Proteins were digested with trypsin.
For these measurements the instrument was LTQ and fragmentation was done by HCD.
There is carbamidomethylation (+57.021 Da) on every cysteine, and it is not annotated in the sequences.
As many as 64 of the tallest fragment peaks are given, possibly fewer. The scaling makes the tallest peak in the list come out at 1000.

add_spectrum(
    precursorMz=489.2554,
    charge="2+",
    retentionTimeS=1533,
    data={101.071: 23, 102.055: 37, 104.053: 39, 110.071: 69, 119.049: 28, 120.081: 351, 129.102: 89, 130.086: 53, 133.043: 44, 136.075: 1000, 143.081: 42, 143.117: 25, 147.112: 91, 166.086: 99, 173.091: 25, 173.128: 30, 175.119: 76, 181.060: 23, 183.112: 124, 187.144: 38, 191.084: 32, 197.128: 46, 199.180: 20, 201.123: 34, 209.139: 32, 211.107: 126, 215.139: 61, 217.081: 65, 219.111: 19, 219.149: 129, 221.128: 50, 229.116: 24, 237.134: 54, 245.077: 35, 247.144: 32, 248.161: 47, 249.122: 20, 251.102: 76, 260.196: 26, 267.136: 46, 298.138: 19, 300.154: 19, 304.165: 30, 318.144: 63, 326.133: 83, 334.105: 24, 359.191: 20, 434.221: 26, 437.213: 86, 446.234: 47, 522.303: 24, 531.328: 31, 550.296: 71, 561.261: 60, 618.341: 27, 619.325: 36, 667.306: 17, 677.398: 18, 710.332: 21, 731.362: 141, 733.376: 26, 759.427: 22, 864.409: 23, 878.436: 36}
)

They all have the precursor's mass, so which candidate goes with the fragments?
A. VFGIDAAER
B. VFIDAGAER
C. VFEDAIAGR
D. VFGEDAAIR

VFGIDAAER, labeled A.

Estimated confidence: high
Peak assignments: immonium E = 102.06, immonium F = 120.08, y1 = 175.12, a2 = 219.15, b2 = 247.14, internal IDA = 300.15, b3 = 304.17, y4 = 446.23, y5 = 561.26, y7 = 731.36, y8 = 878.44